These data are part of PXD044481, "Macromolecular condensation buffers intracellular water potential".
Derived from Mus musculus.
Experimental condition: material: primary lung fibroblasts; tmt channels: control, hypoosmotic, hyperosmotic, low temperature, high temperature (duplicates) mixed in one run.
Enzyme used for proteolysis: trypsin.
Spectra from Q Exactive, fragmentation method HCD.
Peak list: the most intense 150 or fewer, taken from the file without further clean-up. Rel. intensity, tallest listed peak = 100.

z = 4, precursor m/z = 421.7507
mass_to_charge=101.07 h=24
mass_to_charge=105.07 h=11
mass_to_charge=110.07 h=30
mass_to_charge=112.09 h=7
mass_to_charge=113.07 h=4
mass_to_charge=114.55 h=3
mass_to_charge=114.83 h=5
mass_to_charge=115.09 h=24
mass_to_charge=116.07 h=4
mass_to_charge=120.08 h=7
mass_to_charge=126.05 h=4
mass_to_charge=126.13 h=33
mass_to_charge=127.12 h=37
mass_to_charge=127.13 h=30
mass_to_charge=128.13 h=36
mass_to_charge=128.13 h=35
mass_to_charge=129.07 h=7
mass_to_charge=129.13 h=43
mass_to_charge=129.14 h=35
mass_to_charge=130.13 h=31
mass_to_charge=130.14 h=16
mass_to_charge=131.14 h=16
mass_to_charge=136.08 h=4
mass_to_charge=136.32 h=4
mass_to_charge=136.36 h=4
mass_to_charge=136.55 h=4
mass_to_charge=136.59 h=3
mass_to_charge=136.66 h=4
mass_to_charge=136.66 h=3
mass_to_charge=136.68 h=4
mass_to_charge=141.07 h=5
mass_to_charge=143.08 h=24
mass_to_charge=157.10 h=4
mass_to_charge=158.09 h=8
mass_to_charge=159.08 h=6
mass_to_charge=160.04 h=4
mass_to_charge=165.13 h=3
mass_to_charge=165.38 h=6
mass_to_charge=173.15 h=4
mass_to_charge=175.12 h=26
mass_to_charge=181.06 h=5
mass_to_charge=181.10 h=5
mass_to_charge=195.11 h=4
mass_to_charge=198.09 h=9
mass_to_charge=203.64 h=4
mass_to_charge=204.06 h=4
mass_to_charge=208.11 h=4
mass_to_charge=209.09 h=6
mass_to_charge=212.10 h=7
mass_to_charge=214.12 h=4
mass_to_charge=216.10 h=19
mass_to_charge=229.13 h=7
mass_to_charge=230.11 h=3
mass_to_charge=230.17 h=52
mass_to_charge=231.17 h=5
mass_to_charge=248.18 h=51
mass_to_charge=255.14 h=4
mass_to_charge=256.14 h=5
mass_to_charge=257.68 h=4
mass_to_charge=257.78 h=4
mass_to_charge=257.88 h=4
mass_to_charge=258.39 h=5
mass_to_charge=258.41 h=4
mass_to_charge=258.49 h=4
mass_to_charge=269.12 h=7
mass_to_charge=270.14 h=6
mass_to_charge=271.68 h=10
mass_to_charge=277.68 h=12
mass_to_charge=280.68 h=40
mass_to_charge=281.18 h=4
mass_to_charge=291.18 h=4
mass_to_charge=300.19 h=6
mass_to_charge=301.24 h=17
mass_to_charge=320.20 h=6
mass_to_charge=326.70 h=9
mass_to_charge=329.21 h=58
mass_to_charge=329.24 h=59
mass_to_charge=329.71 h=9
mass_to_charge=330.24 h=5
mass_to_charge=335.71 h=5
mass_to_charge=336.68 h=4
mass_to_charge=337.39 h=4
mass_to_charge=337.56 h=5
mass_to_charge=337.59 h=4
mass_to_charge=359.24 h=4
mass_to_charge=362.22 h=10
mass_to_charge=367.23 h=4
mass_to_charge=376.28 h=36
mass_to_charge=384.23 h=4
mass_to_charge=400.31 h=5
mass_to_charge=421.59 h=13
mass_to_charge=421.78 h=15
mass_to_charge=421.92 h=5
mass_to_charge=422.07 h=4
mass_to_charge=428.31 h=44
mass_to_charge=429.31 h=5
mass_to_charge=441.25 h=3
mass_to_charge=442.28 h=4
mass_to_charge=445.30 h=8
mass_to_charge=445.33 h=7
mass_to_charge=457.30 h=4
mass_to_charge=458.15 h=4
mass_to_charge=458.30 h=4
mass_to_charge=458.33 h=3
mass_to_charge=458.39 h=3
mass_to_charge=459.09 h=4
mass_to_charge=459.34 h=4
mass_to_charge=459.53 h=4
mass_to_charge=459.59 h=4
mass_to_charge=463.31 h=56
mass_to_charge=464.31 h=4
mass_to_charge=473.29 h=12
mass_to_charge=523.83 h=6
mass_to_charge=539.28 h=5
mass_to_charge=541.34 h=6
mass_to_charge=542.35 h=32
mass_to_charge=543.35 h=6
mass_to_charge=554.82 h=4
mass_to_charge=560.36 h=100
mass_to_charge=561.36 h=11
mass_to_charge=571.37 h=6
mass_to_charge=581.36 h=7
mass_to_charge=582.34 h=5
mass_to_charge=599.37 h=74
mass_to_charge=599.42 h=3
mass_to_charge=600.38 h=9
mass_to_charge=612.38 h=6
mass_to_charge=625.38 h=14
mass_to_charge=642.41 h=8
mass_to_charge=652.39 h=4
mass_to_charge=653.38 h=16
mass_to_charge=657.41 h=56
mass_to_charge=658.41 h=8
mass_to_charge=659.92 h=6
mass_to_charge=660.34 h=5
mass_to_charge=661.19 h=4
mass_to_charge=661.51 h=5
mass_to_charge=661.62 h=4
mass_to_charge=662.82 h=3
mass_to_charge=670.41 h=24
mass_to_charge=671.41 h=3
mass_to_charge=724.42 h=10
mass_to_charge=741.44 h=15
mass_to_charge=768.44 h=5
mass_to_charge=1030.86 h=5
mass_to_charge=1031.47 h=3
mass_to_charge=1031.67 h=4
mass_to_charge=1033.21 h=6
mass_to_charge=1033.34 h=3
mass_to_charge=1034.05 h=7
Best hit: [+229.1629]-VVNGAAASQPPSK[+229.1629] [very strong, 99%]
Modifications: a TMT 6/10/11-plex tag on the N-terminus and a TMT 6/10/11-plex tag on K13; Elemental formula: C68[13C]8H128N18[15N]2O22; From protein: Splicing factor 3B subunit 1 (Sf3b1, Q99NB9); Position in protein: 183-195; Observed mass: 1682.974 Da; Residues the ladder does not order: A7-Q9
Ions assigned: y1 (376.28) | y2 (463.31) | y3 (560.36) | y3²⁺ (280.68) | y4 (657.41) | y4²⁺ (329.21) | b1 (329.24) | b2 (428.31) | b3 (542.35) | b4 (599.37) | b5 (670.41) | b6 (741.44) | y2-H2O (445.30) | y3-H2O²⁺ (271.68) | y4-H2O²⁺ (320.20) | y5-NH3 (768.44) | y5-H2O²⁺ (384.23) | b4-H2O (581.36) | b4-NH3 (582.34) | b5-H2O (652.39) | b5-NH3 (653.38) | b6-NH3 (724.42) | a1 (301.24) | a2 (400.31) | a4 (571.37) | a5 (642.41) | internal AA-CO (115.09) | internal GA (129.07) | internal AS-H2O (141.07) | internal AA (143.08) | internal AS (159.08) | internal PP (195.11) | internal SQ-H2O (198.09) | internal AAS-H2O (212.10) | internal VN (214.12) | internal SQ (216.10) | internal AAS (230.11) | Q immonium (101.07) | cleaved tag (230.17) | reporter (126.13) | reporter (127.12) | reporter (127.13) | reporter (128.13) | reporter (128.13) | reporter (129.13) | reporter (129.14) | reporter (130.13) | reporter (130.14) | reporter (131.14) | cleaved tag isotope (231.17) | y3²⁺ isotope (281.18) | y4²⁺ isotope (329.71) | b1 isotope (330.24) | b2 isotope (429.31) | y2 isotope (464.31) | b3 isotope (543.35) | y3 isotope (561.36) | b4 isotope (600.38) | y4 isotope (658.41) | b5 isotope (671.41)